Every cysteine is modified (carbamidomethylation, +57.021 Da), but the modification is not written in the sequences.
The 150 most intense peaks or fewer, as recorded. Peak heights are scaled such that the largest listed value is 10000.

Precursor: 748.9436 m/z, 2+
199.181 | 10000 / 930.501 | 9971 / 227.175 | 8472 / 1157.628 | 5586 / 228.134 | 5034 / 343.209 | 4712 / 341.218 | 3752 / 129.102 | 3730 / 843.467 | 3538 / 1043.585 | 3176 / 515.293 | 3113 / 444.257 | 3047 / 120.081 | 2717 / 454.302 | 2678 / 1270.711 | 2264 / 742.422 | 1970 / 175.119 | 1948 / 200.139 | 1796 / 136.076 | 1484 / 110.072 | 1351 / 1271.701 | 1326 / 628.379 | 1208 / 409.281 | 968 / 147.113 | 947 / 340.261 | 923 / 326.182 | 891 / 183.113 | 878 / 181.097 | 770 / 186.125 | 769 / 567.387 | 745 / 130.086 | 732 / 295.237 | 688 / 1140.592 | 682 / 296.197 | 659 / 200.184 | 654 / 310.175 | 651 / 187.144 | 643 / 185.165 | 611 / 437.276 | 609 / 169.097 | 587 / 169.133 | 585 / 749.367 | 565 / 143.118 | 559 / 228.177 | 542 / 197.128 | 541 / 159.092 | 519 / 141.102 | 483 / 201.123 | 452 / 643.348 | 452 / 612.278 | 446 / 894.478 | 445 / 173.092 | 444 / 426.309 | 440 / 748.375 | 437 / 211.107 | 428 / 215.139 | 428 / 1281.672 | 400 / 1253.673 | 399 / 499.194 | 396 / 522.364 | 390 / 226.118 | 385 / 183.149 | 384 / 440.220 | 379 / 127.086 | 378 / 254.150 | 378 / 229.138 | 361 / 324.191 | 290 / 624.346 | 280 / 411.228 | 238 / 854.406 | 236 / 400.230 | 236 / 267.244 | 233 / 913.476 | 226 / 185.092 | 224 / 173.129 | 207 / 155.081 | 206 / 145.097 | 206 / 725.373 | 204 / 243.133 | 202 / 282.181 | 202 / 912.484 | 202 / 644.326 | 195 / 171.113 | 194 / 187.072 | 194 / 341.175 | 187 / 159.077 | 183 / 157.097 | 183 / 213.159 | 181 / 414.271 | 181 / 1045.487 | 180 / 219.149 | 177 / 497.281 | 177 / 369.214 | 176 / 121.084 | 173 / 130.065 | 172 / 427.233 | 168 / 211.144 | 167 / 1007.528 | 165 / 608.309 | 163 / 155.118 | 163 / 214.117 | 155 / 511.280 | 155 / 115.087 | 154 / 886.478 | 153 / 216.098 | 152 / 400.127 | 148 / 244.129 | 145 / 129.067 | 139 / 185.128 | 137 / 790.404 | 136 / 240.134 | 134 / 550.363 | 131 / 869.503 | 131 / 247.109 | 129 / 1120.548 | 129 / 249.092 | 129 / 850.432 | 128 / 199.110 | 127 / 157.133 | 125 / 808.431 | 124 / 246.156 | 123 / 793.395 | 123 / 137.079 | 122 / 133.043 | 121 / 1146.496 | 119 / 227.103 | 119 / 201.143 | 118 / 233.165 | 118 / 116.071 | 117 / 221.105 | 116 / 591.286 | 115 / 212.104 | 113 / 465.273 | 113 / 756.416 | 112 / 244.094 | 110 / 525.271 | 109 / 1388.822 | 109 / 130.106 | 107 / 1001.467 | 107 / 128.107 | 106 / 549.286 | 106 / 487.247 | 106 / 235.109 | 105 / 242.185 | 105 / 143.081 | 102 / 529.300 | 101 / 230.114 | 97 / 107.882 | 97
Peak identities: 175.119 = y1, 246.156 = y2, 343.209 = y3, 444.257 = y4, 515.293 = y5, 628.379 = y6, 742.422 = y7, 843.467 = y8, 930.501 = y9, 1043.585 = y10, 1157.628 = y11, 1270.711 = y12, 227.175 = b2, 340.261 = b3, 454.302 = b4, 567.387 = b5, 869.503 = b8, 326.182 = y3-NH3, 427.233 = y4-NH3, 497.281 = y5-H2O, 912.484 = y9-H2O, 913.476 = y9-NH3, 1140.592 = y11-NH3, 437.276 = b4-NH3, 550.363 = b5-NH3, 199.181 = a2, 426.309 = a4, 141.102 = int(PA-CO), 145.097 = int(AT-CO), 155.081 = int(AT-H2O), 157.133 = int(LA-CO), 169.097 = int(PA), 171.113 = int(TP-CO), 173.092 = int(AT), 173.129 = int(LS-CO), 181.097 = int(TP-H2O), 183.113 = int(LS-H2O), 185.128 = int(LA), 199.110 = int(TP), 200.139 = int(IN-CO), 201.123 = int(LS), 216.098 = int(TN), 228.134 = int(IN), 341.218 = int(IIN), 200.184 = a2 iso1, 201.143 = int(IN-CO) iso1, 228.177 = b2 iso1, 229.138 = int(IN) iso1
Possible sequences:
* LIINLSTNLATPAR	99%
Modifications: none
Elemental formula: C66H117N19O20
Theoretical neutral mass: 1495.8722 Da
Cleavages seen: 12 of 13
Precursor neutral mass: 1495.873 Da
Residues whose order the peaks leave open: none

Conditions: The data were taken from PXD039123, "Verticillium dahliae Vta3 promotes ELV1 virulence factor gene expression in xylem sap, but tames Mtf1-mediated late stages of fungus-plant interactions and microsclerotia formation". The analysed material came from Verticillium dahliae JR2. Conditions of this sample: strain: JR2; material: mycelium; medium: potato dextrose medium; time: 5 days growth; extract: GFP-Trap pull-down eluate. Protease for the digest: trypsin. Instrument used: Q Exactive HF. Fragment peaks have been charge-reduced to 1+ wherever their charge could be determined.